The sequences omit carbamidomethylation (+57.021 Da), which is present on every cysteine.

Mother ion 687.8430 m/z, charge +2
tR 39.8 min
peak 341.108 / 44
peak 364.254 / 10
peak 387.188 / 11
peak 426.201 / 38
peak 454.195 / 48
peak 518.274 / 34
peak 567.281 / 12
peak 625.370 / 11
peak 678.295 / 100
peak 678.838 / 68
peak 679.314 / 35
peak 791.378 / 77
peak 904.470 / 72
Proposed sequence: QGDGLLICGTNAR (90%)
Formula: C55H95N19O20S; Error: -0.5 ppm; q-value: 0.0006; Residues whose order the peaks leave open: Q1-L5, G9-R13
Interpreted peaks: [(518.27, "y5"), (678.30, "y6 +C"), (791.38, "y7 +I"), (904.47, "y8 +L"), (387.19, "y7-H2O^2"), (341.11, "b4-NH3"), (454.20, "b5-NH3"), (567.28, "b6-NH3"), (678.84, "precursor-H2O^2")]

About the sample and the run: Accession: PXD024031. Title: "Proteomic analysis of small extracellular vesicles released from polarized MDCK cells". Sample origin: Canis lupus familiaris. Sample conditions: strain: MDCK; material: small extracellular vesicles (100,000 g pellet) from conditioned medium; medium: culture medium without fetal bovine serum. Digestion of the proteins employed trypsin. The experiment used Q Exactive as its mass spectrometer.